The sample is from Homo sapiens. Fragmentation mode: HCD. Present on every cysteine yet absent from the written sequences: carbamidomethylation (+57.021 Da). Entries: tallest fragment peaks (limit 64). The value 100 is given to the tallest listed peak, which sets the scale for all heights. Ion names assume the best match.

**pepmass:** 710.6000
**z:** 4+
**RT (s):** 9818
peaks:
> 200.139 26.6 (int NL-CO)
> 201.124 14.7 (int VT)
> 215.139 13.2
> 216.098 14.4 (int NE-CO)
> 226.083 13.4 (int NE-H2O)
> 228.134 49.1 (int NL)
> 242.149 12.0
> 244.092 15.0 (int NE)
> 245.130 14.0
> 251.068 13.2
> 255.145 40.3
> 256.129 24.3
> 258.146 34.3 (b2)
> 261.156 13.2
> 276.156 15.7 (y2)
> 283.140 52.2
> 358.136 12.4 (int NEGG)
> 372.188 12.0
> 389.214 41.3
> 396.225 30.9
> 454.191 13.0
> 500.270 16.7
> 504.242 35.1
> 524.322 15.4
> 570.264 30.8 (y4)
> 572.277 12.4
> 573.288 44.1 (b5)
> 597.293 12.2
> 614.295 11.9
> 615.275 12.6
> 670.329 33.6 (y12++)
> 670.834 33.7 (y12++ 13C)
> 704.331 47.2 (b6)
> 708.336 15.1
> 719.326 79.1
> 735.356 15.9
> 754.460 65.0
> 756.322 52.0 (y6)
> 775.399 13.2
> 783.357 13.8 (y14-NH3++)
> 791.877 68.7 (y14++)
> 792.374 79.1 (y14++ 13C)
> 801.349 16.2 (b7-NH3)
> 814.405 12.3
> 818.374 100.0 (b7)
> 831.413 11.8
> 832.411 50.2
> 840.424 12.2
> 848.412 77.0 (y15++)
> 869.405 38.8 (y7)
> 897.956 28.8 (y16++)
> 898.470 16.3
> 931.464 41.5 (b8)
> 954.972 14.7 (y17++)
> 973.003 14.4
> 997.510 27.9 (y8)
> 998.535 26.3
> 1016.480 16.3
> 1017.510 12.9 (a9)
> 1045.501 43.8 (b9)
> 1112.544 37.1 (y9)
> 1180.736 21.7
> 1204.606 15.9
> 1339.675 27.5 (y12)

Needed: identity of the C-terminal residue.
K, that is, lysine.

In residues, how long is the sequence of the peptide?
25 amino acid residues.

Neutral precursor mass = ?
2838.371 Da; that is (m/z − 1.00728) times 4.

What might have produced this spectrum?
#1 KEVTDMNLNVINEGGIDKLGEYMEK [very high]

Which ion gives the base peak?
The peak at m/z 818.374 is assigned to b7, which represents the first 7 residues (KEVTDMN), charge 1+.

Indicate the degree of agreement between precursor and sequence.
With a calculated m/z of 710.6018, the error comes to -2.5 ppm.

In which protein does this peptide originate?
Protein Niban 2 (NIBAN2, Q96TA1), residues 367 to 391.

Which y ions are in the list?
y2, y4, y6, y7, y8, y9, y12, y14, y15, y16 and y17.